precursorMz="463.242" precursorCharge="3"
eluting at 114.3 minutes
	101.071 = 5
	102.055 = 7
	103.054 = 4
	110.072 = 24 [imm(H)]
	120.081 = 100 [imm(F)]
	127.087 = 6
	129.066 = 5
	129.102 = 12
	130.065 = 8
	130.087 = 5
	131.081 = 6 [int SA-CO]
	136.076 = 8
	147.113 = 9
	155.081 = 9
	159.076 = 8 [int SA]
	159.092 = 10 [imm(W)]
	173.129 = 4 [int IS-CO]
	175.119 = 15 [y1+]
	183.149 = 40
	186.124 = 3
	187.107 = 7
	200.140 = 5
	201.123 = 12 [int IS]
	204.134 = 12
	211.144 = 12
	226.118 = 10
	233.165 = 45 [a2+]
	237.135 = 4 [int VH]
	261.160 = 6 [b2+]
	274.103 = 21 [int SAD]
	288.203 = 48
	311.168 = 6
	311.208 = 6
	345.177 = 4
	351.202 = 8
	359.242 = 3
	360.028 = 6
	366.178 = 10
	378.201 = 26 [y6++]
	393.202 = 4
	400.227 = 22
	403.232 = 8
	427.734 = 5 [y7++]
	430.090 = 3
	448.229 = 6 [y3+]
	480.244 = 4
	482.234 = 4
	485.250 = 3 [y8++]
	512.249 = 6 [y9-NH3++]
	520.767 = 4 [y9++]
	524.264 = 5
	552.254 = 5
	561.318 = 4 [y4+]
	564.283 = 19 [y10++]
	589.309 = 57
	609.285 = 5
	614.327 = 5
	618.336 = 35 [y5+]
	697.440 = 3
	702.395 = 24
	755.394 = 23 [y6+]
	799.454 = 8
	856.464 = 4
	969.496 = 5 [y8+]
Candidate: FISADVHGIWSR [near certain]
Share of listed intensity explained: 48%
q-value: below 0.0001
Source protein: Ubiquitin-like modifier-activating enzyme 6 (UBA6, A0AVT1)
Residues: 183-194

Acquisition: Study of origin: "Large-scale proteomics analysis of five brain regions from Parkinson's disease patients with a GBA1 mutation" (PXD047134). The material is from Homo sapiens. The enzyme used for digestion was trypsin. Acquired on Q Exactive HF with HCD.